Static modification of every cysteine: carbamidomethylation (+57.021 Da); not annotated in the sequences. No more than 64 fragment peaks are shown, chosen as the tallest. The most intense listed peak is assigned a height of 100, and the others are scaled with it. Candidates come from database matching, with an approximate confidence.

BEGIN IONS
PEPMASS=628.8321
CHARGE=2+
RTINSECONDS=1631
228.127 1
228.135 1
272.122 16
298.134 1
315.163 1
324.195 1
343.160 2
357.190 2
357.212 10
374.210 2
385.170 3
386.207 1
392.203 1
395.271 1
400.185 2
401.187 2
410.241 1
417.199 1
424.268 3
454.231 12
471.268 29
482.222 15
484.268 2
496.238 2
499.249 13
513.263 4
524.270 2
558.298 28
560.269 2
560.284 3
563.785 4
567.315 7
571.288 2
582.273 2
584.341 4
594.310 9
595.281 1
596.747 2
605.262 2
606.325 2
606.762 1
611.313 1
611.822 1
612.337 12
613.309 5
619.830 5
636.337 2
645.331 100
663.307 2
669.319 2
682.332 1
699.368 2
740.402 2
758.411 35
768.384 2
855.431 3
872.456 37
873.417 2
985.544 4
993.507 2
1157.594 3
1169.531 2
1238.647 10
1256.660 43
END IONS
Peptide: VGDLNLSSPAGAR
Match confidence: almost certain, 99%
Calculated mass: 1255.6521 Da
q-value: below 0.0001
Source protein: UrcA family protein (CCNA_01185, A0A0H3C7I4)
Organism: Caulobacter vibrioides
Order not fixed by the main ion series: G2-D3, A10-R13
Ion assignments: LN internal = 228.135 | b3+ = 272.122 | NLS internal = 315.163 | DLN internal = 343.160 | y4-NH3+ = 357.190 | y4+ = 374.210 | GDLN internal = 400.185 | y5+ = 471.268 | b5-NH3+ = 482.222 | y10-H2O++ = 484.268 | b5+ = 499.249 | y6+ = 558.298 | a6+ = 584.341 | b6+ = 612.337 | prec-H2O++ = 619.830 | y7+ = 645.331 | b7-NH3+ = 682.332 | b7+ = 699.368 | y8-H2O+ = 740.402 | y8+ = 758.411 | b8-H2O+ = 768.384 | y9-NH3+ = 855.431 | y9+ = 872.456 | y10+ = 985.544 | b11-H2O+ = 993.507 | y12+ = 1157.594 | prec+ = 1256.660

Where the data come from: The sample derives from Caulobacter vibrioides NA1000. Experimental condition: strain: NA1000; medium: PYE. Peptides were generated by digestion with trypsin. MS used: timsTOF Pro.